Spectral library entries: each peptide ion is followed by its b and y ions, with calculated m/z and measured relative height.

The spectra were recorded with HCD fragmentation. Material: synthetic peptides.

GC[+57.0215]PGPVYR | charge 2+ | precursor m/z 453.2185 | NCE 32
(175.119,0.048) (y1+);
(218.059,0.146) (b2+);
(267.655,0.121) (y4++);
(296.166,0.013) (y5++);
(338.182,0.024) (y2+);
(344.692,0.271) (y6++);
(437.251,0.016) (y3+);
(534.303,0.152) (y4+);
(591.325,0.246) (y5+);
(688.378,1.000) (y6+)

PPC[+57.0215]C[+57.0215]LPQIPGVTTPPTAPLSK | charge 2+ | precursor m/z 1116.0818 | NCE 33
(147.113,0.059) (y1+);
(234.145,0.203) (y2+);
(355.143,0.089) (b3+);
(444.282,0.776) (y4+);
(515.174,0.168) (b4+);
(515.319,0.163) (y5+);
(628.258,0.519) (b5+);
(713.419,0.058) (y7+);
(810.472,1.000) (y8+);
(853.370,0.283) (b7+);
(911.520,0.117) (y9+);
(966.454,0.758) (b8+);
(1012.567,0.057) (y10+);
(1067.555,0.052) (y20++);
(1219.596,0.073) (b11+);
(1265.710,0.445) (y13+);
(1320.644,0.071) (b12+);
(1421.692,0.233) (b13+);
(1603.905,0.112) (y16+)

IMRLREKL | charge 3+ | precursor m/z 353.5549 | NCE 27
(132.102,0.058) (y1+);
(260.197,0.010) (y2+);
(335.713,0.024) (b5++);
(400.234,0.049) (b6++);
(401.233,0.017) (b3+);
(464.281,0.228) (b7++);
(473.287,1.000) (y7++);
(545.341,0.009) (y4+);
(658.425,0.017) (y5+);
(799.461,0.007) (b6+)

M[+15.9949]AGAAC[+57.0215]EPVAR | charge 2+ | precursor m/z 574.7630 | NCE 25
(175.119,0.059) (y1+);
(219.080,0.604) (b2+);
(246.156,0.085) (y2+);
(276.101,0.261) (b3+);
(347.138,0.435) (b4+);
(366.179,0.040) (y6++);
(401.697,0.046) (y7++);
(418.175,0.296) (b5+);
(442.277,0.449) (y4+);
(465.727,0.065) (y9++);
(501.245,0.036) (y10++);
(571.320,0.289) (y5+);
(578.206,0.083) (b6+);
(707.249,0.134) (b7+);
(731.350,0.724) (y6+);
(802.388,1.000) (y7+);
(873.425,0.350) (y8+);
(903.370,0.039) (b9+);
(930.446,0.870) (y9+);
(974.407,0.031) (b10+);
(1001.483,0.149) (y10+)

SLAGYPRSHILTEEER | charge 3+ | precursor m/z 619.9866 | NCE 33
(175.119,0.145) (y1+);
(201.123,0.347) (b2+);
(272.160,0.035) (b3+);
(304.162,0.139) (y2+);
(329.182,0.030) (b4+);
(433.204,0.055) (y3+);
(485.249,0.038) (b9++);
(541.791,0.021) (b10++);
(557.280,0.011) (y9++);
(562.247,0.033) (y4+);
(635.331,0.020) (y10++);
(663.294,0.149) (y5+);
(683.857,0.209) (y11++);
(745.399,0.015) (b7+);
(765.389,0.067) (y12++);
(776.378,0.174) (y6+);
(793.900,0.356) (y13++);
(829.418,1.000) (y14++);
(832.431,0.011) (b8+);
(889.463,0.041) (y7+);
(969.490,0.054) (b9+);
(1026.521,0.014) (y8+);
(1113.553,0.018) (y9+)

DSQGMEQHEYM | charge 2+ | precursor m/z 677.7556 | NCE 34
(150.058,0.725) (y1+);
(203.066,0.586) (b2+);
(313.122,1.000) (y2+);
(331.125,0.180) (b3+);
(388.146,0.574) (b4+);
(442.164,0.047) (y3+);
(512.697,0.047) (y8++);
(519.187,0.091) (b5+);
(576.726,0.051) (y9++);
(579.223,0.836) (y4+);
(648.229,0.032) (b6+);
(707.282,0.180) (y5+);
(836.324,0.304) (y6+);
(913.347,0.092) (b8+);
(967.365,0.192) (y7+);
(1024.386,0.854) (y8+);
(1042.389,0.236) (b9+);
(1205.453,0.065) (b10+)

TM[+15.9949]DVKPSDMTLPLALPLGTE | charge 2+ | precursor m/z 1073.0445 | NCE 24
(148.060,0.008) (y1+);
(249.090,0.009) (b2+);
(249.108,0.007) (y2+);
(306.130,0.011) (y3+);
(364.117,0.013) (b3+);
(419.214,0.008) (y4+);
(463.186,0.054) (b4+);
(516.266,1.000) (y5+);
(561.744,0.004) (b10++);
(591.281,0.015) (b5+);
(618.286,0.014) (b11++);
(629.350,0.152) (y6+);
(666.812,0.014) (b12++);
(700.388,0.021) (y7+);
(723.354,0.018) (b13++);
(758.873,0.064) (b14++);
(815.415,0.050) (b15++);
(863.941,0.011) (b16++);
(890.392,0.013) (b8+);
(910.524,0.261) (y9+);
(920.483,0.008) (b17++);
(948.994,0.009) (b18++);
(949.003,0.009) (y18++);
(999.518,0.024) (b19++);
(1021.433,0.017) (b9+);
(1023.608,0.011) (y10+);
(1122.481,0.014) (b10+);
(1124.656,0.006) (y11+);
(1235.565,0.226) (b11+);
(1445.701,0.040) (b13+);
(1516.739,0.084) (b14+);
(1554.808,0.016) (y15+);
(1629.823,0.334) (b15+);
(1682.903,0.004) (y16+);
(1781.972,0.004) (y17+)

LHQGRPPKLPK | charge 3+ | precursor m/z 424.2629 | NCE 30
(147.113,0.859) (y1+);
(244.166,1.000) (y2+);
(251.150,0.909) (b2+);
(296.669,0.098) (b5++);
(379.209,0.133) (b3+);
(446.790,0.324) (y8++);
(457.770,0.280) (b8++);
(510.819,0.752) (y9++);
(514.312,0.091) (b9++);
(579.349,0.345) (y10++);
(914.532,0.110) (b8+)

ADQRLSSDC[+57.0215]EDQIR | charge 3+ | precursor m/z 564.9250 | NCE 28
(175.119,0.325) (y1+);
(187.071,0.250) (b2+);
(236.119,0.034) (b4++);
(266.148,0.027) (y4++);
(288.203,0.180) (y2+);
(292.661,0.023) (b5++);
(315.130,0.033) (b3+);
(330.669,0.015) (y5++);
(336.177,0.087) (b6++);
(379.693,0.019) (b7++);
(410.685,0.358) (y6++);
(416.262,0.335) (y3+);
(437.207,0.192) (b8++);
(468.198,0.069) (y7++);
(471.231,0.164) (b4+);
(511.714,0.035) (y8++);
(517.222,0.066) (b9++);
(531.289,1.000) (y4+);
(581.743,0.023) (b10++);
(584.315,0.230) (b5+);
(611.772,0.013) (y10++);
(639.257,0.033) (b11++);
(660.331,0.868) (y5+);
(671.347,0.271) (b6+);
(689.823,0.182) (y11++);
(703.286,0.017) (b12++);
(753.852,0.642) (y12++);
(758.379,0.179) (b7+);
(811.365,0.376) (y13++);
(820.362,0.447) (y6+);
(873.406,0.433) (b8+);
(935.389,0.157) (y7+);
(1022.421,0.131) (y8+);
(1033.437,0.076) (b9+);
(1109.453,0.041) (y9+);
(1162.479,0.014) (b10+);
(1277.506,0.014) (b11+)